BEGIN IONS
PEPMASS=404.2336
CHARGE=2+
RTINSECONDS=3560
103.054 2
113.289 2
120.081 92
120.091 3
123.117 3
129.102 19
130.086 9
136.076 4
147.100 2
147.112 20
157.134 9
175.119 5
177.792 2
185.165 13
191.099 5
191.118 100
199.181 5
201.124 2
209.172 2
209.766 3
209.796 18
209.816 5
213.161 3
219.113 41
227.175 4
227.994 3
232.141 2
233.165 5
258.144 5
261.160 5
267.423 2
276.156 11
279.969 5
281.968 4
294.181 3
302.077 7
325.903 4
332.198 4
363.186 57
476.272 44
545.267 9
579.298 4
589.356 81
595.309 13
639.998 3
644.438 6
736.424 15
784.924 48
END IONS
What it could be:
1. AFLISEK [confident]
Modifications: none
Calculated mass: 806.4538 Da
Share of listed intensity explained: 73%
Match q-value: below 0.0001
Protein match: DUF4865 domain-containing protein (BSQ49_06035, A0A3Q8CXJ4)
Protein positions: 40-46
Organism: Liquorilactobacillus hordei
Neutral mass: 806.453 Da
Fragment ions:
mz,ion
120.081,immonium F
129.102,y1-H2O
130.086,y1-NH3
147.112,y1
191.118,a2
199.181,int(LI-CO)
201.124,int(IS)
219.113,b2
227.175,int(LI)
233.165,int(FL-CO)
258.144,y2-H2O
261.160,int(FL)
276.156,y2
332.198,b3
363.186,y3
476.272,y4
589.356,y5
736.424,y6

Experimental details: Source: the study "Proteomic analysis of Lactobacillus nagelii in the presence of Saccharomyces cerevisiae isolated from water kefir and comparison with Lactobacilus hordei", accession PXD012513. Experimental condition: organism: Liquorilactobacillus hordei; strain: TMW 1.1822; material: whole culture cells; treatment: none (single culture); time: 10 hour; medium: water kefir medium. For digestion, trypsin was used. Acquisition: HCD on Q Exactive HF.